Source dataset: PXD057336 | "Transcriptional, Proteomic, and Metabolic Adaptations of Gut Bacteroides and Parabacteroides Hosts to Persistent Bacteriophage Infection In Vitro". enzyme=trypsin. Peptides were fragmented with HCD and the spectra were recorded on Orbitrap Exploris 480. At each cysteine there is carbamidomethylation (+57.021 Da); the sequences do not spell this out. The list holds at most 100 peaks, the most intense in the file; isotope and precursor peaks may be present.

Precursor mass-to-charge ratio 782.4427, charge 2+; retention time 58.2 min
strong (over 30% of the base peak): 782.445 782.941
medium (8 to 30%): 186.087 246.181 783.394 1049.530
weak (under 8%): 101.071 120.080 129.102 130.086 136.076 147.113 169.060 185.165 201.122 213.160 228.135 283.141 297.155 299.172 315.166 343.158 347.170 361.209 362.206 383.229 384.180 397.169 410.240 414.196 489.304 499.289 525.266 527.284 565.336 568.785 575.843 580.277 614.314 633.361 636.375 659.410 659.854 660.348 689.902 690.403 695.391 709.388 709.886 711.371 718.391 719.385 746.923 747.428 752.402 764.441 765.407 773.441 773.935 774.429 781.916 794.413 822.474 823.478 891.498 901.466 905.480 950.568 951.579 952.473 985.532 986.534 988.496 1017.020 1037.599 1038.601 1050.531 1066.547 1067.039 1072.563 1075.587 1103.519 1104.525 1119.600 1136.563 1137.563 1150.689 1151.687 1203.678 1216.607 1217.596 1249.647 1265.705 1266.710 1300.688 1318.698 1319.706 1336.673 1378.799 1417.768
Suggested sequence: ANLDLSKYGIKDVK (99%)
Modified residues: none; Formula: C70H118N18O22; Share of listed intensity explained: 69%; Backbone bonds with an ion: 12 of 13; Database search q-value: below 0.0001; Precursor neutral mass: 1562.871 Da
Labelled peaks:
129.102 → y1-H2O
130.086 → y1-NH3
136.076 → Y immonium
147.113 → y1
169.060 → b2-NH3
186.087 → b2
201.122 → int. LS
228.135 → int. NL
246.181 → y2
299.172 → b3
361.209 → y3
397.169 → b4-NH3
414.196 → b4
489.304 → y4
499.289 → a5
527.284 → b5
575.843 → y10++
614.314 → b6
633.361 → y11++
659.410 → y6
659.854 → b12++
689.902 → y12++
690.403 → y12++ 13C
709.388 → b13++
709.886 → b13++ 13C
746.923 → y13++
747.428 → y13++ 13C
773.441 → prec-H2O++
782.445 → prec++
782.941 → prec++ 13C
822.474 → y7
823.478 → y7 13C
905.480 → b8
950.568 → y8
951.579 → y8 13C
1037.599 → y9
1038.601 → y9 13C
1075.587 → b10
1150.689 → y10
1151.687 → y10 13C
1203.678 → b11
1265.705 → y11
1266.710 → y11 13C
1300.688 → b12-H2O
1318.698 → b12
1319.706 → b12 13C
1378.799 → y12
1417.768 → b13